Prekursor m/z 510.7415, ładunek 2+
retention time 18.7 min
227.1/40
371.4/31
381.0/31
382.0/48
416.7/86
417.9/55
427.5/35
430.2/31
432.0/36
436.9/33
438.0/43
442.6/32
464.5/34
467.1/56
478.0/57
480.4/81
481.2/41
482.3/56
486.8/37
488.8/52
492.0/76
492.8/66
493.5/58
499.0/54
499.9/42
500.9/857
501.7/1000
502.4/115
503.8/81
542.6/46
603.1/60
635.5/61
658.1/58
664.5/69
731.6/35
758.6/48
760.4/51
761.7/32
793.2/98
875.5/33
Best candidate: GMTGAVEEAR
Posterior probability: 98%
Precursor error: -2.1 ppm
Matched intensity: 36%
Cleavages seen: 3 of 9
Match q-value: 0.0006
Taxon: Desulfovibrio falkowii
Observed mass: 1019.468 Da
Residues whose order the peaks leave open: G1-M2, T3-A5, E7-R10
Annotated peaks: y4 (503.8), y5 (603.1), y8++ (416.7), b6-H2O (499.0), parent-H2O++ (501.7), parent-NH3++ (502.4)

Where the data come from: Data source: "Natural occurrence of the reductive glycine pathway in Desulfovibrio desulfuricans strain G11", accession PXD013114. Sample from Desulfovibrio falkowii. Experimental condition: strain: G11 (DSM 7057); material: cells; medium: heterotrophic (acetate/H2/CO2/sulphate); time: late exponential phase. Peptides were produced with trypsin as the protease. The peptide ions were fragmented by CID; the mass spectrometer was LTQ Orbitrap. Fragments were measured at unit resolution, so match them within 0.5 m/z.